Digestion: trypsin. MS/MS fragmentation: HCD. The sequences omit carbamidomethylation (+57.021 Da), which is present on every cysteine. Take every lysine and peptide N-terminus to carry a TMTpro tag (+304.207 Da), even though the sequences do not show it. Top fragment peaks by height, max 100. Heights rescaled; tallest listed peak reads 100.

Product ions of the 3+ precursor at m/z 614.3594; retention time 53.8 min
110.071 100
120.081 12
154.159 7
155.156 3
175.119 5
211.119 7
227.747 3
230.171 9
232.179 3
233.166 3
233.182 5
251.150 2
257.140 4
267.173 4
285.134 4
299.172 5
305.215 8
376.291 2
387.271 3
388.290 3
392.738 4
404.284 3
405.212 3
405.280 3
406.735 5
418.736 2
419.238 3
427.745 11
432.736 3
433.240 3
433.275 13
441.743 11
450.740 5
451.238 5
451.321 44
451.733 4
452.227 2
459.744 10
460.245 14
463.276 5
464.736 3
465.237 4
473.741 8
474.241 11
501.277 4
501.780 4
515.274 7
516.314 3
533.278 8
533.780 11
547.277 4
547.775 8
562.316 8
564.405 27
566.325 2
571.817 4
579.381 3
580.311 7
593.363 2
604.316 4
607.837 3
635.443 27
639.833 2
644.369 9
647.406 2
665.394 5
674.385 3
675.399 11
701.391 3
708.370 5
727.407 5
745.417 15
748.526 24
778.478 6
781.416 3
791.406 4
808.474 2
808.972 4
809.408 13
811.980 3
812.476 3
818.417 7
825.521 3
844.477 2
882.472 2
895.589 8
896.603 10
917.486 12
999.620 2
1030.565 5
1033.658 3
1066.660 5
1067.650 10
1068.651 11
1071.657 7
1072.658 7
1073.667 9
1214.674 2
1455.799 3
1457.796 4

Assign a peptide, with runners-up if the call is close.
QM(+15.99)QTHFLALK
Confidence: confident
Also possible: n/a

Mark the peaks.
immonium H at 110.071, immonium F at 120.081, internal HF-CO at 257.140, internal HF at 285.134, whole tag at 305.215, a1 at 405.280, b1 at 433.275, y1 at 451.321, b5-H2O++ at 464.736, b5++ at 473.741, b2-CH4SO at 516.314, b6++ at 547.277, y2 at 564.405, b2 at 580.311, y3 at 635.443, b3-CH4SO at 644.369, b3 at 708.370, b4-CH4SO at 745.417, y4 at 748.526, b4-H2O at 791.406, b4 at 809.408, b5-CH4SO at 882.472, y5 at 895.589
Probably mixed in: EQLHLVMQGDVIR (3+), giving y1 at 175.119, y3 at 387.271, b2 at 562.316, b3 at 675.399, y7 at 818.417, y8 at 917.486